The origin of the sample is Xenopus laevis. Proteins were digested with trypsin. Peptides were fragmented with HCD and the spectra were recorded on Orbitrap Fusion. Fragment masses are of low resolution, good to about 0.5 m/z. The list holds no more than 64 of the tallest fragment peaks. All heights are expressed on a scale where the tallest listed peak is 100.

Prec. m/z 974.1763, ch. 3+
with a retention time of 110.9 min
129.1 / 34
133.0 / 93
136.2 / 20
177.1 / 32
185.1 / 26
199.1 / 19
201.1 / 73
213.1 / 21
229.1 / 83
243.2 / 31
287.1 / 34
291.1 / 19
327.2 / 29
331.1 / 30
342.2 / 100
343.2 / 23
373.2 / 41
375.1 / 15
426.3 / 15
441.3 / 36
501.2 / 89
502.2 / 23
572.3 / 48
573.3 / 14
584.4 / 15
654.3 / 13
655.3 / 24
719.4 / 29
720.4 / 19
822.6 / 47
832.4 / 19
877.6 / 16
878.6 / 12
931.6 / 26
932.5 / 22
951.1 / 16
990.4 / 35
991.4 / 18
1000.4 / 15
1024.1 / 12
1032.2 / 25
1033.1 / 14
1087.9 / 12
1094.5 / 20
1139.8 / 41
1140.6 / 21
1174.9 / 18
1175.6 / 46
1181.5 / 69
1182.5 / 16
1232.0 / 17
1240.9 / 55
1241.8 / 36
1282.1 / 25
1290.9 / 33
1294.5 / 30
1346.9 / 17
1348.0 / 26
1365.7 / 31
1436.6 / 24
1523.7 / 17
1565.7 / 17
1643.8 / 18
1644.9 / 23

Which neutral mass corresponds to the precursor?
Applying (m/z − 1.00728) × 3 yields 2919.507 Da.

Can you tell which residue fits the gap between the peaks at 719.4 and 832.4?
For a gap of 113.0, the match is leucine or isoleucine (L/I), with residue mass 113.1.

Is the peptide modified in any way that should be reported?
No, none.

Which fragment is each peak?
y3 at 291.1 | y5 at 501.2 | y7 at 719.4 | y8 at 832.4 | y10 at 990.4 | y16 at 1643.8 | y16^2 at 822.6 | y19^2 at 1032.2 | y21^2 at 1139.8 | y23^2 at 1240.9 | b2 at 229.1 | b3 at 342.2 | b4 at 441.3 | y1-H2O at 129.1 | y17-H2O^2 at 877.6 | b18-H2O^2 at 1000.4 | a2 at 201.1 | y6^2 or b5^2 at 287.1 | y6 or b5 at 572.3 | y22^2 or b21^2 at 1174.9 | y25^2 or y13 at 1346.9 | immonium Y at 136.2 | y5 M+1 at 502.2 | y10 M+1 at 991.4

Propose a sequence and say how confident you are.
{"DILVMASQYQQPAEKDLSAIFAPLSGK": "99%"}

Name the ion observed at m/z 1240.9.
The peak at m/z 1240.9 belongs to y23^2, i.e. the last 23 residues (MASQYQQPAEKDLSAIFAPLSGK), charge 2+.

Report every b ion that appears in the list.
b2, b3 and b4.